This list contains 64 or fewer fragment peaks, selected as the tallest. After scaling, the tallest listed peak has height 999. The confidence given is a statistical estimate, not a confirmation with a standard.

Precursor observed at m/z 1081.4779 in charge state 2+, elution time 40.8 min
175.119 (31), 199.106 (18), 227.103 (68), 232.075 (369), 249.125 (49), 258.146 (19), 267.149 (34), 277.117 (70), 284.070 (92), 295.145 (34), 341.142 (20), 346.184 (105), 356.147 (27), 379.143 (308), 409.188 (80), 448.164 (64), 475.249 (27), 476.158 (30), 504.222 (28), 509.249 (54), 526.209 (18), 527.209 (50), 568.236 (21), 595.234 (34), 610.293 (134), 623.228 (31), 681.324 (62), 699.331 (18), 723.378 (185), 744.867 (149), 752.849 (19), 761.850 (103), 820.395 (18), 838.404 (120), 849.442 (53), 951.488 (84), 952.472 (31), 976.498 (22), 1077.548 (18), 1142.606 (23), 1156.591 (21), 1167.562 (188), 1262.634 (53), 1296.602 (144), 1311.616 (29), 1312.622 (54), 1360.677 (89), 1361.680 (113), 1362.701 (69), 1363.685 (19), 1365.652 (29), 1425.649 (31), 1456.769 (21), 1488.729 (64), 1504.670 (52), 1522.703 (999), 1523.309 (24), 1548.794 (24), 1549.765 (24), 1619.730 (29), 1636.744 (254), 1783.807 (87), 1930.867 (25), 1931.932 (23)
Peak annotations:
175.119  y1
199.106  int PE-CO
227.103  int PE
232.075  b2
267.149  int FF-CO
295.145  int FF
341.142  int NPE
346.184  y3
356.147  int PEE
379.143  b3
409.188  int FFN
509.249  y4
526.209  b4
610.293  y5
623.228  b5-NH3
723.378  y6
752.849  y13-H2O++
761.850  y13++
820.395  y7-H2O
838.404  y7
951.488  y8
1167.562  y10
1296.602  y11
1425.649  y12
1522.703  y13
1619.730  y14-NH3
1636.744  y14
1783.807  y15
1930.867  y16
Leading candidate: [+43.0058]-GMFFNPEESELDLTYGNR [0.99]
Formula: C94H136N24O33S | Theoretical neutral mass: 2160.9422 Da | Bond coverage: 14 of 17 | Taxon: Homo sapiens | Observed mass: 2160.941 Da | Order not shown by the fragments: G1-M2, S9-E10, G16-N17

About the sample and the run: Sample from Homo sapiens. Recorded for this sample: run type: fraction series; strain: MHCC97H; material: cells; health: hepatocellular carcinoma; method: Q Exactive, data-dependent LC-MS/MS; fraction: fraction 3. The peptide ions were fragmented by HCD.